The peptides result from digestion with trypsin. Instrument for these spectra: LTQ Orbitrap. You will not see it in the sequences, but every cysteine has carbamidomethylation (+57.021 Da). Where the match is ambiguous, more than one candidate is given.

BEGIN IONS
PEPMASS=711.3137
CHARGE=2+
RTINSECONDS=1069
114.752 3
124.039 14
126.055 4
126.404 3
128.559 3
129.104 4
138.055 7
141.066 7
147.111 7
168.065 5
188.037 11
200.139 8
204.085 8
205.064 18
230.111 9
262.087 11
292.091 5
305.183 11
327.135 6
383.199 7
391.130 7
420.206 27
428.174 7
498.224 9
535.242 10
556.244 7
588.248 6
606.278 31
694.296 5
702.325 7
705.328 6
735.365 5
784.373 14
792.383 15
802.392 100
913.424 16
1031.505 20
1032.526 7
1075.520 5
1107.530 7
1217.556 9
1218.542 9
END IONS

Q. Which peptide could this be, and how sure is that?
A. GM(+15.99)GETQPVADN(+0.98)GTK 99%

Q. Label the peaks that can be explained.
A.
129.104,y(1)-H2O
141.066,b(2)-CH4SO
147.111,y(1)
205.064,b(2)
230.111,internal TQ
262.087,b(3)
305.183,y(3)
391.130,b(4)
420.206,y(4)
428.174,b(5)-CH4SO
535.242,y(5)
606.278,y(6)
705.328,y(7)
784.373,y(8)-H2O
802.392,y(8)
913.424,y(9)-NH3
1031.505,y(10)
1217.556,y(12)

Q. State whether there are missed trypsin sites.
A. Missed cleavages: none.

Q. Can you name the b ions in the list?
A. b2, b3 and b4.